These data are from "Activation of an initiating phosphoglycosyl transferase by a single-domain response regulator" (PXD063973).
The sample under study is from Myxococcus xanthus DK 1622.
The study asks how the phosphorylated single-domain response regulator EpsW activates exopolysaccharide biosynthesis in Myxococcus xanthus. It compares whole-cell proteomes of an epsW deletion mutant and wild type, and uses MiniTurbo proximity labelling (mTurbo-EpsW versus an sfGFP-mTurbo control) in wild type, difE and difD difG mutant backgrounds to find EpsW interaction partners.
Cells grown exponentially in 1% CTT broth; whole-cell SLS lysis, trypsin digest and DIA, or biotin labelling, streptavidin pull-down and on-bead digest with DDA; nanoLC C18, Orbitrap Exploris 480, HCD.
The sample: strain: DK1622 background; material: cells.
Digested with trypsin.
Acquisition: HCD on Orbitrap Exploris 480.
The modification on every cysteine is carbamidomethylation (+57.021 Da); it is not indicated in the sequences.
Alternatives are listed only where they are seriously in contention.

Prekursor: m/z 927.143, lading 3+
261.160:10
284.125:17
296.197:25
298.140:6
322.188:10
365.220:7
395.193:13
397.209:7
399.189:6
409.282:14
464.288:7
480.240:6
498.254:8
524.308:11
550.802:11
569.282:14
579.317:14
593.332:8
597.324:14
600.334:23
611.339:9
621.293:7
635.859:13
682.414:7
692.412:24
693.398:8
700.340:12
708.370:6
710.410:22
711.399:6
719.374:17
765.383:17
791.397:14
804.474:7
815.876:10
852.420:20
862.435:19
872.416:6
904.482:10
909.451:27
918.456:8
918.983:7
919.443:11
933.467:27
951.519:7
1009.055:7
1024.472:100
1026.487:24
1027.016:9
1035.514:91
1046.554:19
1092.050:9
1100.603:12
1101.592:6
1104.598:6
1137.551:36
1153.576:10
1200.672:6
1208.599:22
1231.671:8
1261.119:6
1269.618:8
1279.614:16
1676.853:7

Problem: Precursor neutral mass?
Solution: The neutral mass is 2778.407 Da, from (m/z − 1.00728) × 3.

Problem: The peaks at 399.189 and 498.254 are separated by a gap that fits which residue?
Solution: The observed gap, 99.065, agrees with the residue mass of valine (V), 99.068.

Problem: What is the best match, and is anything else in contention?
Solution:
#1 DSVPVVLPPEAPEAVAALN(deam)GSGGTVEFR, 0.99

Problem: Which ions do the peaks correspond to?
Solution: b3-H2O at 284.125; internal VPV at 296.197; internal PEA at 298.140; y2 at 322.188; internal PPEA at 395.193; internal PEAV at 397.209; b4 at 399.189; internal PVVL at 409.282; b5-H2O at 480.240; b5 at 498.254; y11^2 at 569.282; b6-H2O at 579.317; b6 at 597.324; internal PPEAPE at 621.293; a7 at 682.414; y6 at 708.370; b7 at 710.410; y7 at 765.383; y8 at 852.420; y9 at 909.451; y10 at 1024.472; y21-NH3^2 at 1027.016; y21^2 at 1035.514; y22^2 at 1092.050; b11 at 1104.598; y11 at 1137.551; y12 at 1208.599; y13 at 1279.614

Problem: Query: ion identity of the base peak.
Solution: The m/z 1024.472 peak is y10, meaning the last 10 residues (NGSGGTVEFR), charge 1+.